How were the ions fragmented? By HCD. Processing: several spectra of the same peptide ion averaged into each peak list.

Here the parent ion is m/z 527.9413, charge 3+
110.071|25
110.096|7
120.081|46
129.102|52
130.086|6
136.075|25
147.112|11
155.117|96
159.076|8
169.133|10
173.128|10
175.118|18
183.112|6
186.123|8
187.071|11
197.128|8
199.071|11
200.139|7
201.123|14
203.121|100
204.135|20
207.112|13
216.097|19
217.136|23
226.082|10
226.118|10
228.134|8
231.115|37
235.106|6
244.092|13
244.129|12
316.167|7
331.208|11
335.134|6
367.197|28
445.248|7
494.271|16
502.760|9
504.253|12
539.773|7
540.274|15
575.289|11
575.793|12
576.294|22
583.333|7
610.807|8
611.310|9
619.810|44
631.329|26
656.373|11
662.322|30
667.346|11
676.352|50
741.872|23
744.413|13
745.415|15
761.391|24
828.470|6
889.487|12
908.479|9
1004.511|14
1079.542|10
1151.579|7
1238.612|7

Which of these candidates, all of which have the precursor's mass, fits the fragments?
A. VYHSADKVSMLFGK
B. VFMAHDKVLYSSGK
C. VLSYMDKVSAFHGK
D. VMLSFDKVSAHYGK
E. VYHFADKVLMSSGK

D = VMLSFDKVSAHYGK.

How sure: secure, 99%
Ions assigned: Imm-H = 110.071, Imm-F = 120.081, y1-H2O = 129.102, y1-NH3 = 130.086, Imm-Y = 136.075, y1 = 147.112, SA internal = 159.076, LS-CO internal = 173.128, LS-H2O internal = 183.112, y2-H2O = 186.123, LS internal = 201.123, a2 = 203.121, y2 = 204.135, SF-CO internal = 207.112, b2 = 231.115, SF internal = 235.106, DK internal = 244.129, y3 = 367.197, y8++ = 445.248, y9++ = 502.760, y4 = 504.253, y5 = 575.289, y10++ = 576.294, y11-H2O++ = 610.807, y11-H2O++ M+1 = 611.310, y11++ = 619.810, y6 = 662.322, y12-H2O++ = 667.346, y12++ = 676.352, y13++ = 741.872, y7 = 761.391, y8 = 889.487, y9 = 1004.511, y10 = 1151.579, y11 = 1238.612